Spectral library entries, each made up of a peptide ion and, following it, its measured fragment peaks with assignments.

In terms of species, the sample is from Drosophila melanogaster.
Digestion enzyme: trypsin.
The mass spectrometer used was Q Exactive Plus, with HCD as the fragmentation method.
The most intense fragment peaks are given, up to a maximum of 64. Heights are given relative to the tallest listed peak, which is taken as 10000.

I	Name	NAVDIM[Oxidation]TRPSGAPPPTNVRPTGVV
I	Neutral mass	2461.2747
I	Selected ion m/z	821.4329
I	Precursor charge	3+
mz	Relative	assignment
617.35	10000	y12++
1089.57	6416	y21++
1229.59	4688	b12
1136.64	3499	y11
568.83	3276	y11++
1139.10	3052	y22++
1039.59	2355	y10
285.16	2321	b3
186.09	2302	b2
975.52	1604	y19++
1032.06	1425	y20++
1233.69	1387	y12
1057.57	1313	y21-CH4SO++
1107.11	835	y22-CH4SO++
1044.51	751
902.00	723	y18++
887.43	715
400.18	681	b4
945.44	677
1165.60	670	b12-CH4SO
1201.60	643	a12
520.30	636	y10++
615.30	632	b12++
1212.57	512	b12-NH3
608.35	489	y12-H2O++
917.45	436	b8
1000.06	430	y20-CH4SO++
943.52	427	y19-CH4SO++
1080.56	424	y21-H2O++
1179.62	418
851.47	414	y17++
1224.64	395
1211.59	381	b12-H2O
789.90	379
226.12	354	int. GAP
812.90	352
268.13	341	b3-NH3
841.49	334	y8
830.42	332
717.34	321
712.36	311	b14++
942.54	308	y9
663.83	301	b13++
431.18	296
1277.67	275
799.37	274
913.48	264
957.48	258
1095.06	249	b21++
348.14	247
257.16	245	a3
175.12	244
1545.83	244	y16
771.40	240
558.81	236
259.09	235
655.32	232	b13-NH3++
731.36	231
1115.55	228
171.11	227	int. AV
628.38	223	y6
1097.53	222
252.11	218
1028.52	217
//
Match probability: 0.99

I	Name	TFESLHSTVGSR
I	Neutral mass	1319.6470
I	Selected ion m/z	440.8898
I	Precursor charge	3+
mz	Relative	assignment
221.13	10000	a2
136.08	4167
372.19	3516	y7++
606.32	3438	y6
536.77	3286	y10++
527.77	3237	y10-H2O++
186.12	3127
110.07	3059	imm. H
129.10	2903
120.08	2727	imm. F
249.12	2058	b2
472.25	2009	y9++
665.36	1898
147.11	1725
743.38	1564	y7
610.31	1466	y11++
249.16	1309
175.12	1287	y1
234.02	1077
518.76	1057
320.05	955
363.19	932	y7-H2O++
522.73	919
193.10	878
412.69	862
101.07	854
319.17	787	y3
519.29	760	y5
242.02	742
169.10	737
244.17	668
130.09	652
180.10	651
431.25	617
214.12	608
339.05	597
824.37	590
199.98	539
428.74	538	y8++
307.11	529
203.12	521
157.08	498
102.06	496	imm. E
216.01	478
346.51	475
141.10	474
418.24	463	y4
353.73	460
514.27	452
277.12	431	int. FE
177.10	426
176.11	419
260.03	419
449.21	383
217.08	382	int. ES
774.41	372
467.22	371	int. ESLH
173.96	370
199.07	369	int. ES-H2O
426.28	368
265.15	366
490.73	360
251.15	355	int. LH
423.21	352
//
Match probability: 0.99

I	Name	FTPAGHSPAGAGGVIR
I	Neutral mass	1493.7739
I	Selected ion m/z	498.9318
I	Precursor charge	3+
mz	Relative	assignment
623.84	10000	y14++
221.13	7773	a2
176.11	6821
797.46	5576	y9
120.08	5005	imm. F
416.23	4480	y14+++
129.10	3594
614.83	3513	y14-H2O++
501.31	3135	y5
249.12	3081	b2
884.50	2886	y10
629.37	2793	y7
450.21	2588	int. PAGHS
175.12	2283	y1
432.20	2039
141.10	1989	int. PA-CO
136.08	1874
223.11	1824
399.24	1744	y9++
363.18	1725	int. PAGH
410.22	1510
575.31	1493	y13++
169.10	1456	int. PA
110.07	1447	imm. H
382.21	1443
147.11	1364
700.41	1250	y8
338.16	1125
578.81	1119
477.90	1037
288.20	1009	y2
335.18	974
491.94	859
444.29	790	y4
130.09	781
187.11	753
546.60	748
601.34	743
309.65	728
808.44	726
502.28	699	y11-H2O++
359.68	682
572.35	666	y6
128.11	665
295.66	649
895.47	639
539.79	638	y12++
422.21	632
553.27	616
186.09	604
511.28	584	y11++
282.12	577	int. GHS
763.41	558
240.13	551
225.10	548	int. HS
195.09	541	int. GH
675.32	539
518.73	537
566.30	535	y13-H2O++
251.10	535
159.09	526
207.11	525
226.12	523	int. PAG
693.34	518
//
Match probability: 0.99

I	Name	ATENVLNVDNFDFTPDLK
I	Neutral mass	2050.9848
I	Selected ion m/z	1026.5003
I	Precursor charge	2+
mz	Relative	assignment
472.28	10000	y4
1424.67	7070	y12
1211.56	6860	y10
1537.75	6670	y13
515.25	4919	b5
1310.63	3406	y11
1303.14	3391
260.20	2937	y2
573.33	2920	y5
416.18	2849	b4
359.16	2803
216.10	2454	int. EN-CO
498.22	2136	b5-NH3
1096.53	1958	y9
487.25	1874	a5
835.42	1864	y7
720.39	1819	y6
470.22	1697
841.44	1473	b8
244.09	1429	int. EN
341.15	1327
173.09	1260	b2
982.49	1240	y8
497.24	1133	b5-H2O
1271.13	1097
458.23	1072
345.14	1069	int. TEN
284.12	1031	b3-H2O
323.14	1021
610.32	1012	b6-H2O
628.33	1011	b6
213.09	995	int. PD
214.12	988	int. NV
824.42	978	b8-NH3
144.07	953
611.31	945	b6-NH3
1636.83	872	y14
1407.65	829	y12-NH3
343.16	803	int. ENV
444.21	799	int. TENV
725.35	785	b7-NH3
454.27	777	y4-H2O
583.31	757
1589.81	726
325.15	706	int. ENV-H2O
155.08	699	b2-H2O
1018.48	687
1588.80	683
742.37	673	b7
327.20	664	int. NVL
480.21	651
186.12	641	int. NV-CO
175.12	625
147.11	621	y1
1312.62	601
1520.73	592	y13-NH3
593.29	586
1789.87	586
326.17	582	int. PDL
230.11	579
398.17	575	b4-H2O
869.43	545
1534.70	544
895.44	533
//
Match probability: 0.99

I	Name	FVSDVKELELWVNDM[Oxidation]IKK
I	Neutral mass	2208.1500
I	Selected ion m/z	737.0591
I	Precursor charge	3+
mz	Relative	assignment
219.15	10000	a2
982.01	7173	y16++
159.09	5708	imm. W
863.47	4304	y7
764.40	4287	y6
1049.54	3174	y8
1160.62	3018	b10
247.14	2979	b2
950.02	2294	y16-CH4SO++
1047.54	2219	b9
525.28	1537	y8++
700.40	1318	y6-CH4SO
1031.54	1165	y17++
880.99	1163	y14++
613.35	1133
799.47	1097	y7-CH4SO
801.40	1088
914.48	1031
831.45	964	y13++
275.21	925	y2
889.46	921
535.33	878	y4
985.55	870	y8-CH4SO
655.01	768	y16+++
673.36	760
1533.81	751	y12
1100.56	732
322.16	731
670.42	724
175.12	710
715.72	708	precursor-CH4SO+++
873.48	687
470.31	681
938.49	648	y15++
581.82	646	y9++
231.10	615
432.24	599	y7++
548.27	585	b5
772.43	575
449.20	575	b4
1347.70	570	b11 M+1
559.27	562
377.11	560	int. NDM[Oxidation]
870.54	558
777.33	554
1404.75	545	y11
650.36	541	y5
1291.68	521	y10
672.36	518
1003.48	502
1346.70	498	b11
930.46	475
918.49	473	b8
262.15	471
382.70	463	y6++
500.27	462	int. KELE
999.55	461	y17-CH4SO++
233.17	460
1247.63	450
1029.53	447	b9-H2O
788.42	445
242.11	444
688.04	434	y17+++
170.06	416
//
Match probability: 0.99